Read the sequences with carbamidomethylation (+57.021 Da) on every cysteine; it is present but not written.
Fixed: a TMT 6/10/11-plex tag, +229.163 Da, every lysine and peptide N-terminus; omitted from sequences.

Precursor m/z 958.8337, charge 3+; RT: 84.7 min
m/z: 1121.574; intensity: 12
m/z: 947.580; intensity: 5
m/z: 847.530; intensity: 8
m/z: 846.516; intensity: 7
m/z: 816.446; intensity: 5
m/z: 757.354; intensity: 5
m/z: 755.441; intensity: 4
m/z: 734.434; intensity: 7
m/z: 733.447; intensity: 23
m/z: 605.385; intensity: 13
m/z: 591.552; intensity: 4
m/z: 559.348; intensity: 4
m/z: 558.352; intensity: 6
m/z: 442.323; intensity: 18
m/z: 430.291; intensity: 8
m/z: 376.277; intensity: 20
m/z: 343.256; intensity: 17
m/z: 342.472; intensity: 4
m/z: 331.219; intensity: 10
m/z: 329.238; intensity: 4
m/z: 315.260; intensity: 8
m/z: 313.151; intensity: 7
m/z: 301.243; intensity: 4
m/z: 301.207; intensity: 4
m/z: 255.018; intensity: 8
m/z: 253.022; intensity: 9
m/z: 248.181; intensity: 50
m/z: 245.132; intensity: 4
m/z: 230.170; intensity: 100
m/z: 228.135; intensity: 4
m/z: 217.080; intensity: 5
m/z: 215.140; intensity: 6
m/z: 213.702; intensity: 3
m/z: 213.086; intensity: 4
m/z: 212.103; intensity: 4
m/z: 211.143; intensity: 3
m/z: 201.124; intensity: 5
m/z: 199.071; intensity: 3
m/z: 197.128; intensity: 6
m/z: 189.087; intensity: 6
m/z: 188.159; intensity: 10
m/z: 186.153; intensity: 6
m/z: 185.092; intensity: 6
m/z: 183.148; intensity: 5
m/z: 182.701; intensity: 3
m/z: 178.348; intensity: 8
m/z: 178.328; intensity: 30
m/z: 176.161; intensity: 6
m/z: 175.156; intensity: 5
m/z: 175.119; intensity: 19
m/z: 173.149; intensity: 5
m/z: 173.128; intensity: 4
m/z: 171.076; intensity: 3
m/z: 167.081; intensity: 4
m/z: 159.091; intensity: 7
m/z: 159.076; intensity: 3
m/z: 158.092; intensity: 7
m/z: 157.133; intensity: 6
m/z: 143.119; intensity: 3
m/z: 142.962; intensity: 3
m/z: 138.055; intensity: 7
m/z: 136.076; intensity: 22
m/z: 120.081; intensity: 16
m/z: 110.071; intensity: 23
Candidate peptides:
* LVYQITTSSESLSDPSQLNLYMR (prob. 90%)
Mods: only the fixed ones
Formula: C123[13C]4H205N30[15N]O42S
Mass error: +3.8 ppm
Intensity explained: 40%
Backbone bonds with an ion: 8 of 22
Protein's organism: Homo sapiens
Fragment matches:
m/z 230.17: intact tag
m/z 733.45: b4
m/z 136.08: immonium Y
m/z 175.12: y1
m/z 442.32: b2
m/z 343.26: b1
m/z 605.39: b3
m/z 1121.57: y9
m/z 315.26: a1
m/z 313.15: int PSQ
m/z 158.09: y1-NH3
m/z 846.52: b5
m/z 947.58: b6

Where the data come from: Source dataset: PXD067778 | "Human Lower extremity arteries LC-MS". The sample was obtained from Homo sapiens. The study screens proteins in lower extremity arteries from patients with type 2 diabetes and from non-diabetic controls to find therapeutic targets for diabetic vascular complications. Three diabetic and three control artery samples, obtained at amputation, were labelled with a 6-plex TMT and measured together in repeated injections. The sample: material: lower extremity artery. Protease: trypsin. Spectra from TripleTOF 5600, fragmentation method HCD.